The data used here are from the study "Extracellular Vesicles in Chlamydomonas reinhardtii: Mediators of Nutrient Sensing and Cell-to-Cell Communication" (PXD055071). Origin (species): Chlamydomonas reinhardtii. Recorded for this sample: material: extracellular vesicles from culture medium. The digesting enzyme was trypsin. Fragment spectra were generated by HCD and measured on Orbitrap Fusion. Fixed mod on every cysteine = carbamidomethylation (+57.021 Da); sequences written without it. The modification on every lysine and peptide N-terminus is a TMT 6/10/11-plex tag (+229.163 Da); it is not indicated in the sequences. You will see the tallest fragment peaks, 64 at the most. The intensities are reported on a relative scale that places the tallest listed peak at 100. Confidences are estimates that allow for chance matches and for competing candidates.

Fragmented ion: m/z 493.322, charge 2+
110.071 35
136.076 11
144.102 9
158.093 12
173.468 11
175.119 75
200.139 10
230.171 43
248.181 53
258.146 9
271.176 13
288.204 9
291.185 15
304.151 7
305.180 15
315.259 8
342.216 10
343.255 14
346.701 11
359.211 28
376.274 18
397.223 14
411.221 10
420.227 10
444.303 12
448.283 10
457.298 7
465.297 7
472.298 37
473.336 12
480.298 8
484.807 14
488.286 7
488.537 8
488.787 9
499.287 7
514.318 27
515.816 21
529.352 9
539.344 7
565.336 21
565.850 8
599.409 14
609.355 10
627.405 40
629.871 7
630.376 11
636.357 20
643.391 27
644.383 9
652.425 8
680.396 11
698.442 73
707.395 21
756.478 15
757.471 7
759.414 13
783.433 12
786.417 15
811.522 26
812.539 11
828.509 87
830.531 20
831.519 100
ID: LNGIALR (0.95)
Share of listed intensity explained: 34% | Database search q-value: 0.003 | Protein: Glyceraldehyde-3-phosphate dehydrogenase A, chloroplastic (GAPA, P50362) | Protein positions: 265-271 | Species: Chlamydomonas reinhardtii
Fragment ions:
175.119  y1
288.204  y2
529.352  y5
643.391  y6
343.255  b1
457.298  b2
514.318  b3
627.405  b4
698.442  b5
811.522  b6
158.093  y1-NH3
271.176  y2-NH3
342.216  y3-NH3
315.259  a1
599.409  a4
484.807  p-NH3++
230.171  tag ion